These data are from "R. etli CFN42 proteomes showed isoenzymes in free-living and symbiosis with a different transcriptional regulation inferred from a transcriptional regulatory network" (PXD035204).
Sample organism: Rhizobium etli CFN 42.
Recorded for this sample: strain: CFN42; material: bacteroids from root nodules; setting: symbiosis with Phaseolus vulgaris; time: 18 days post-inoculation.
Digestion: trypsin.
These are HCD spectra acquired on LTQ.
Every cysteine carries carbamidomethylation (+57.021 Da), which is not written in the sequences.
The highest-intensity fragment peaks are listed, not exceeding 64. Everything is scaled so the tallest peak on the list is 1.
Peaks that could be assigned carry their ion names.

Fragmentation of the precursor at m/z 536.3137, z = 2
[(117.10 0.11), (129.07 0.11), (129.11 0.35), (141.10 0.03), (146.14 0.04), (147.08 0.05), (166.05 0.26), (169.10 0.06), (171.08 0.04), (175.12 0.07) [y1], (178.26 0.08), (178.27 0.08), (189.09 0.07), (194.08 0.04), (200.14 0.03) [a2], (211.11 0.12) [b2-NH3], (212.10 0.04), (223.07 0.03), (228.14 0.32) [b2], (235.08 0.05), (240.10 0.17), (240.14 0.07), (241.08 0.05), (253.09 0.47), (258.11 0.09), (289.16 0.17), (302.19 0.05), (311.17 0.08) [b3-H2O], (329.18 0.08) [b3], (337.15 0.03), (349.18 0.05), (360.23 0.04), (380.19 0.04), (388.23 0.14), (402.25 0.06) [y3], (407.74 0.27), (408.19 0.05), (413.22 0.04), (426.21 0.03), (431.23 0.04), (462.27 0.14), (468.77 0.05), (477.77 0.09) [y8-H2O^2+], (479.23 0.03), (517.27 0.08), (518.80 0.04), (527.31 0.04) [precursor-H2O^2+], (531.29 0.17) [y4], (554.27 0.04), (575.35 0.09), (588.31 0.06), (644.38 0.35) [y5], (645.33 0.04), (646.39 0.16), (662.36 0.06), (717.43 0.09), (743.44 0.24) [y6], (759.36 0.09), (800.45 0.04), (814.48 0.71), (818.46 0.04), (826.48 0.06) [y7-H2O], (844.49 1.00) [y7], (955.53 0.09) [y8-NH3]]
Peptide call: VQTVLEQVR, probability 99%
Modified residues: none; Chemical formula: C46H82N14O15; Mass error: +4.1 ppm; Matched intensity: 36%; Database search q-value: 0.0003; Taxon: Rhizobium etli; Measured neutral mass: 1070.613 Da; Residues the ladder does not order: V1-Q2, Q7-V8